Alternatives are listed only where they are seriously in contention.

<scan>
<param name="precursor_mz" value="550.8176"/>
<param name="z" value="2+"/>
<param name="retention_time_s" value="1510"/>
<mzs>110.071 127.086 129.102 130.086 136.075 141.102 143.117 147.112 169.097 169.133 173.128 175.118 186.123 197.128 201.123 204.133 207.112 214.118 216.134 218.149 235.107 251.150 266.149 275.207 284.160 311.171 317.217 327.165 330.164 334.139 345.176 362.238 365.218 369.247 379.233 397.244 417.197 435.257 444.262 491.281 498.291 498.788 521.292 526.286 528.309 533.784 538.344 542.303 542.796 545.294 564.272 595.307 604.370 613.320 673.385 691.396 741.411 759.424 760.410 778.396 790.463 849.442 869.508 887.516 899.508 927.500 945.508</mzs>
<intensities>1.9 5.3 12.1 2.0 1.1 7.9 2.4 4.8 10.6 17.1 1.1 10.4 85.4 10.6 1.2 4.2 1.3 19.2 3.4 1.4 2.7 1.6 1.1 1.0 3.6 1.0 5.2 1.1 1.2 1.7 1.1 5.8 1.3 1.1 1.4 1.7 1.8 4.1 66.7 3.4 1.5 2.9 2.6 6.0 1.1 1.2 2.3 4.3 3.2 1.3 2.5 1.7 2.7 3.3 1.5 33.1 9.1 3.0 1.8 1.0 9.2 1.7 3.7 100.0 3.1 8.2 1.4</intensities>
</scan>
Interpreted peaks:
147.112	y1
275.207	y2
362.238	y3
491.281	y4
604.370	y5
691.396	y6
790.463	y7
887.516	y8
444.262	y8^2
214.118	b2
311.171	b3
129.102	y1-H2O
130.086	y1-NH3
673.385	y6-H2O
869.508	y8-H2O
435.257	y8-H2O^2
186.123	a2
542.303	precursor-NH3^2
169.133	internal VP-CO
173.128	internal SL-CO
197.128	internal VP
201.123	internal SL
216.134	internal SK
266.149	internal PVS-H2O
284.160	internal PVS
327.165	internal ESK-H2O
330.164	internal SLE
345.176	internal ESK
397.244	internal PVSL
417.197	internal SLES
526.286	internal PVSLE
613.320	internal PVSLES
Candidate peptides:
1) NVPVSLESKK	secure
Precursor mass error: -2.8 ppm
Share of listed intensity explained: 79%
Residues the ladder does not order: N1-V2

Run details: Species sampled: Homo sapiens. Fragmentation mode: HCD.